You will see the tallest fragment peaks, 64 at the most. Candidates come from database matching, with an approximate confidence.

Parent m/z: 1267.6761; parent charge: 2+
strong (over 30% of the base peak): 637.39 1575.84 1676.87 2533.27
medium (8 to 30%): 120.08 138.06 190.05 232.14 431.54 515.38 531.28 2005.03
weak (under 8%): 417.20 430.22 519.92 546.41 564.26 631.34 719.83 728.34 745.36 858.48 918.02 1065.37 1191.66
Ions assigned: 1575.84: y15, 1676.87: y16, 2005.03: y19, 232.14: y2, 531.28: y5, 1191.66: y11, 417.20: b4, 430.22: TLTN internal, 728.34: b7-NH3, 745.36: b7
Proposed peptide: N[Deamidated]SITLTNLTPGTEYVVSIVALN[Deamidated]GR, probability 0.70
Measured neutral mass: 2533.338 Da

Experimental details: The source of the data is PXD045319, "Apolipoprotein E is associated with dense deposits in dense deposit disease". Species of origin: Homo sapiens. Conditions of this sample: material: laser-microdissected glomeruli (FFPE kidney biopsy). Cleavage enzyme: trypsin.